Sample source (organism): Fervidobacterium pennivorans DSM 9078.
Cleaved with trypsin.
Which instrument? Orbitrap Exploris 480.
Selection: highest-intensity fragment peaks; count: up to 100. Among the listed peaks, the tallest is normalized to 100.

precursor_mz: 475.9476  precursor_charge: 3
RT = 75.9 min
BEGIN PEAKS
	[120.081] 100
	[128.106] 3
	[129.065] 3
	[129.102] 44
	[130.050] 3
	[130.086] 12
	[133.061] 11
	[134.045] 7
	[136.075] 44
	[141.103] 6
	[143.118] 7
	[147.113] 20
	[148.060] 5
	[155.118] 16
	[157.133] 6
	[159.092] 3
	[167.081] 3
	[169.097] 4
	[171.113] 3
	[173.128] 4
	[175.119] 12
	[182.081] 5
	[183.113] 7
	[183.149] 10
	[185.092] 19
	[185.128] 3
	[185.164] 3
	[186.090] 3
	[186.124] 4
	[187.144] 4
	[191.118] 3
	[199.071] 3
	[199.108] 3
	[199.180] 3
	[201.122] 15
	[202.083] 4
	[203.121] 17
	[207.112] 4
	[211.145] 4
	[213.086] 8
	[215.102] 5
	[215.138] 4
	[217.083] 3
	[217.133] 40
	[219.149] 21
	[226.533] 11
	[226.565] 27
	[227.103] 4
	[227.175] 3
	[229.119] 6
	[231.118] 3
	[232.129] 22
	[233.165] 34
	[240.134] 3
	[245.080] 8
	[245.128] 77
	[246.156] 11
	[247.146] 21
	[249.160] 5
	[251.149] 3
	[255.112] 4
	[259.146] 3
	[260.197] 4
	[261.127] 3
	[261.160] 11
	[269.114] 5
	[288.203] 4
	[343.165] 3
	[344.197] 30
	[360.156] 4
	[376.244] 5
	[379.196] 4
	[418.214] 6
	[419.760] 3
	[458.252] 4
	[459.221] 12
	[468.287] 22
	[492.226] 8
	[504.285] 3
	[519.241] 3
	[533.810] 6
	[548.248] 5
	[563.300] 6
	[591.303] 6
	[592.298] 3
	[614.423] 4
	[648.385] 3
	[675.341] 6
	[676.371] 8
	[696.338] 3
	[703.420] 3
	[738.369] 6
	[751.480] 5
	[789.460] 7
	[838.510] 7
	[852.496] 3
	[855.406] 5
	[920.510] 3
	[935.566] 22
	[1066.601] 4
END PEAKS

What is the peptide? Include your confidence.
LFVMPSHLQLLK - 99%

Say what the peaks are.
imm F = 120.081 | y1-18 = 129.102 | y1-17 = 130.086 | y1 = 147.113 | y3^2 = 187.144 | a2 = 233.165 | y2 = 260.197 | b2 = 261.160 | y6^2 = 376.244 | y7^2 = 419.760 | y8^2 = 468.287 | y9^2 = 533.810 | y5 = 614.423 | y6 = 751.480 | y7 = 838.510 | y8 = 935.566 | y9 = 1066.601

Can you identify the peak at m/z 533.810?
That's y9^2 at m/z 533.810, in other words the last 9 residues (MPSHLQLLK), charge 2+.

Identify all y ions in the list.
y1, y2, y3, y5, y6, y7, y8 and y9.

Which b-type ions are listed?
b2.